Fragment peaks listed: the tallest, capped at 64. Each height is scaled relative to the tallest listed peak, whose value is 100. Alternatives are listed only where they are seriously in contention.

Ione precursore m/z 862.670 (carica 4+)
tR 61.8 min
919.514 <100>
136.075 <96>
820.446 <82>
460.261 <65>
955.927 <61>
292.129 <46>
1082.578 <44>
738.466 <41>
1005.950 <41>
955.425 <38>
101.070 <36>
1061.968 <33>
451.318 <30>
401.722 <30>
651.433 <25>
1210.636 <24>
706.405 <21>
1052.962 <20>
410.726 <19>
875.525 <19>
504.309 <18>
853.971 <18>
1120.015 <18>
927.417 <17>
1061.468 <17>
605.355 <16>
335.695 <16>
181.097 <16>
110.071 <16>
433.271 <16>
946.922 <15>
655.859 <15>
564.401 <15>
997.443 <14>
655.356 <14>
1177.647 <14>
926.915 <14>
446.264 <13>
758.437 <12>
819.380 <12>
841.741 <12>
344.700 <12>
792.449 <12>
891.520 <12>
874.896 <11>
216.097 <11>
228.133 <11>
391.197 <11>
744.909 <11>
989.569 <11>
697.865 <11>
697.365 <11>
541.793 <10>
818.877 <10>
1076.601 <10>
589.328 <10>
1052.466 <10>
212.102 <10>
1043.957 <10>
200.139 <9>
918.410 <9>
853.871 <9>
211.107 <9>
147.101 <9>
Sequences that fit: {"[TMTpro]-QATTNVYQVQTGSEY[Phospho]TDTSNHSSLK[TMTpro]": 0.99}
Elemental formula: C131[13C]14H230N35[15N]4O55P; Matched intensity: 74%; Backbone bonds with an ion: 21 of 24; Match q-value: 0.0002; Protein: ARF GTPase-activating protein GIT2 (GIT2, Q14161); Species: Homo sapiens; Observed mass: 3446.651 Da
Matched peaks: 451.318 y1 +K[TMTpro] | 564.401 y2 +L | 651.433 y3 +S | 738.466 y4 +S | 875.525 y5 +H | 989.569 y6 +N | 1076.601 y7 +S | 1177.647 y8 +T | 589.328 y8^2 | 697.365 y10^2 +TD | 818.877 y11^2 +Y[Phospho] | 926.915 y13^2 +SE | 955.425 y14^2 +G | 1005.950 y15^2 +T | 433.271 b1 +[TMTpro]-Q | 504.309 b2 +A | 605.355 b3 +T | 706.405 b4 +T | 820.446 b5 +N | 919.514 b6 +V | 1082.578 b7 +Y | 1210.636 b8 +Q | 918.410 y13-NH3^2 | 946.922 y14-NH3^2 | 997.443 y15-NH3^2 | 1061.468 y16-NH3^2 | 792.449 a5 | 891.520 a6 | 200.139 internal QV-CO | 216.097 internal TN | 228.133 internal QV | 292.129 internal YQ | 391.197 internal VYQ | 101.070 imm. Q | 110.071 imm. H | 136.075 imm. Y | 697.865 y10^2 isotope | 819.380 y11^2 isotope | 927.417 y13^2 isotope | 955.927 y14^2 isotope | 1061.968 y16-NH3^2 isotope

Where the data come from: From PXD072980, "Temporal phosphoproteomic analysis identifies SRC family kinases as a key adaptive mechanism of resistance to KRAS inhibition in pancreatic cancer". The sample originates from Homo sapiens. Conditions of this sample: material: pancreatic cancer cells. Proteins were cut into peptides with trypsin. Mass spectrometer: Orbitrap Exploris 480. Fragmentation method: HCD.